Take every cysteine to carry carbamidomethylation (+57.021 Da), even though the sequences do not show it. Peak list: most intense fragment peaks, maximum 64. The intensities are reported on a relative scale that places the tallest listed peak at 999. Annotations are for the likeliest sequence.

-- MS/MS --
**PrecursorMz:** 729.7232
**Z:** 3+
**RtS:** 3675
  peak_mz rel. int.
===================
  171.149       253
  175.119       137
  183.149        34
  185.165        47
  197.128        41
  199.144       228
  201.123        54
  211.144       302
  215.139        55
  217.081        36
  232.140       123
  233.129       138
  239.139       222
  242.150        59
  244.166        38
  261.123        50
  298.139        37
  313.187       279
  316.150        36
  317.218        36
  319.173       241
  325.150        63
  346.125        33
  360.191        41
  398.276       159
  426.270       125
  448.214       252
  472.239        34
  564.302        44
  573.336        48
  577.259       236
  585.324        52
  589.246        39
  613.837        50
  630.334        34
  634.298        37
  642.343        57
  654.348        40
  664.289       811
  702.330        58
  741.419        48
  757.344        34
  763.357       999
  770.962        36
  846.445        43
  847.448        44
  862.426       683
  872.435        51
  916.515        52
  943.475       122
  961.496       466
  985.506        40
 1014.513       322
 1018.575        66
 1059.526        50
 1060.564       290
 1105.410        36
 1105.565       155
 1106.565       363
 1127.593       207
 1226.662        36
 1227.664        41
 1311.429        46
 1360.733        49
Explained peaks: y1 +R at 175.12, y2 +G at 232.14, y3 +S at 319.17, y4 +E at 448.21, y5 +E at 577.26, y6 +S at 664.29, y7 +V at 763.36, y8 +V at 862.43, y9 +V at 961.50, y10 +V at 1060.56, b4 at 313.19, b5 +I at 426.27, b7 +SE at 642.34, b8 +V at 741.42, b10 +SD at 943.48, b11 +A at 1014.51, b12 +I at 1127.59, b13 +V at 1226.66, y12-NH3 at 1227.66, y12-H2O(2+) at 613.84, y17-H2O(2+) at 872.44, a5 at 398.28, int. VV-CO at 171.15, int. VV at 199.14, int. IS at 201.12, int. SE at 217.08, int. ALG at 242.15, int. SEV-H2O at 298.14, int. SEV at 316.15, int. SEE at 346.13
Proposed peptides:
#1 AALGISEVSDAIVVVVSEESGR (confidence 0.99)
Calculated mass: 2186.1430 Da
Precursor error: +2.2 ppm
Intensity explained: 72%
Bonds covered: 16 of 21
From protein: Diadenylate cyclase (dacA, A3DEL9)
Neutral mass: 2186.148 Da
Stretches of unproven order: A1-G4, S6-E7, S9-D10

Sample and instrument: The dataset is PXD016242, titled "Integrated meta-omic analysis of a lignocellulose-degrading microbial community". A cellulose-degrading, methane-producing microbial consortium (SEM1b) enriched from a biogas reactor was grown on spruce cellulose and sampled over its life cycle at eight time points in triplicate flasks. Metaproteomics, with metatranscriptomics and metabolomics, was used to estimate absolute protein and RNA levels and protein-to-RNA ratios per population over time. The sample: organism: SEM1b microbial consortium (Ruminiclostridium thermocellum, Coprothermobacter proteolyticus, Methanothermobacter thermautotrophicus and others); material: cells from culture; medium: spruce cellulose medium; time: 13 h. The proteins had been digested by trypsin. MS instrument: Q Exactive | fragmentation: HCD.